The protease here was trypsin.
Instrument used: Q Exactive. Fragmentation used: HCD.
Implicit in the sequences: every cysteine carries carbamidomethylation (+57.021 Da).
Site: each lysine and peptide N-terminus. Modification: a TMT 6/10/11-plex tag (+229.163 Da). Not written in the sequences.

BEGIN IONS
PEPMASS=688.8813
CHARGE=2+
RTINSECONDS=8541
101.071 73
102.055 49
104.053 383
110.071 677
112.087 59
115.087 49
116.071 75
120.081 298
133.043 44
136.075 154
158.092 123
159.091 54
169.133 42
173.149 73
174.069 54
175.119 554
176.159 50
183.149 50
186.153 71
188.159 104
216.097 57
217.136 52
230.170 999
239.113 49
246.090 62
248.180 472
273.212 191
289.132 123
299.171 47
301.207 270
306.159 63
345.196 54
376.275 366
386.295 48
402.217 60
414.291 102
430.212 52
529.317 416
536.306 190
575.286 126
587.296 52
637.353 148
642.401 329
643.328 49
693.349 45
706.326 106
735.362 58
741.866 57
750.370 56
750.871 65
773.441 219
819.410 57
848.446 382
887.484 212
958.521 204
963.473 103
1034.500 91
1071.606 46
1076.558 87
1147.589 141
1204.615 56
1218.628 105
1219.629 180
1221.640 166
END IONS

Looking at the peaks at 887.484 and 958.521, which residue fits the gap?
The interval measures 71.037 and matches alanine (A), residue mass 71.037.

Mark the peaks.
| m/z | ion |
|---|---|
| 104.053 | imm(M) |
| 112.087 | imm(R-NH3) |
| 158.092 | y1-NH3 |
| 175.119 | y1 |
| 230.170 | intact tag |
| 246.090 | internal MN |
| 273.212 | a1 |
| 289.132 | y2-NH3 |
| 299.171 | internal NAL |
| 301.207 | b1 |
| 306.159 | y2 |
| 386.295 | a2 |
| 402.217 | y3-NH3 |
| 414.291 | b2 |
| 430.212 | internal LMNA |
| 529.317 | b3 |
| 587.296 | y5-NH3 |
| 642.401 | b4 |
| 735.362 | y6 |
| 773.441 | b5 |
| 848.446 | y7 |
| 887.484 | b6 |
| 958.521 | b7 |
| 963.473 | y8 |
| 1071.606 | b8 |
| 1076.558 | y9 |

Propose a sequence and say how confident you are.
AIDLMNALMR, probability 0.99

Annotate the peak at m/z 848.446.
For m/z 848.446, the assignment is y7: the last 7 residues (LMNALMR), charge 1+.

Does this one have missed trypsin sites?
None were missed.

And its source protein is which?
Spermatid perinuclear RNA-binding protein (Strbp, Q91WM1), residues 385 to 394.

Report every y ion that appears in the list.
y1, y2, y6, y7, y8 and y9.